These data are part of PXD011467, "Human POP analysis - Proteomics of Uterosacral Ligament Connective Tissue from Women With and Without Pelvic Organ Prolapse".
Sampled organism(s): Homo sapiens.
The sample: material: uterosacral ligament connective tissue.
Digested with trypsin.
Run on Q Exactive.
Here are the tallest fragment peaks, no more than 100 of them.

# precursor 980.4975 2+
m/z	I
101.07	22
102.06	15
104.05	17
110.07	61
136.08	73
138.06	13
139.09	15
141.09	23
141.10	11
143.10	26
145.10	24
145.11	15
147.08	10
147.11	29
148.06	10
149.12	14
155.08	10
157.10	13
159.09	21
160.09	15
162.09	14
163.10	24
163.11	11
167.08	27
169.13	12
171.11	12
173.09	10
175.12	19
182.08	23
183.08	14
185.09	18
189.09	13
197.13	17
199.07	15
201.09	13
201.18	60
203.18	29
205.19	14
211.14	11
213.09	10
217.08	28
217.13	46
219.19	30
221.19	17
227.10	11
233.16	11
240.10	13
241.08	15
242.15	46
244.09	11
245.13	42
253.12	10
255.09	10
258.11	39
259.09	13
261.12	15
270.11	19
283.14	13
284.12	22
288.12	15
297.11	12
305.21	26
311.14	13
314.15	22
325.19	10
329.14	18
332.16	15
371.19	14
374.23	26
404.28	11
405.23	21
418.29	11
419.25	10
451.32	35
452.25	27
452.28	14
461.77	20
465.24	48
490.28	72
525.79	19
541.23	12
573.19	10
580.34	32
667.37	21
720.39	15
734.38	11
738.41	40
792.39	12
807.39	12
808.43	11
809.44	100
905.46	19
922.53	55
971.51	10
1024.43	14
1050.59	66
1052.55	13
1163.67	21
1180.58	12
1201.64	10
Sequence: [iTRAQ8plex]-FQSAAIGALQEASEAY
Reliability: 0.99
Modified residues: an iTRAQ 8-plex tag on the N-terminus | Molecular formula: C80[13C]7H134N21[15N]O29 | Precursor mass error: -4.5 ppm | Explained intensity: 30% | Order taken from the database: G7-A8, Q10-E14
Ions assigned:
101.07	Imm-Q
102.06	Imm-E
136.08	Imm-Y
182.08	y1
242.15	internal AIG
253.12	y2
270.11	internal EAS-H2O
288.12	internal EAS
305.21	cleaved tag
311.14	internal QEA-H2O
329.14	internal QEA
371.19	internal LQE
452.28	b1
580.34	b2
667.37	b3
720.39	b4-H2O
738.41	b4
809.44	b5
922.53	b6
1050.59	b8
1163.67	b9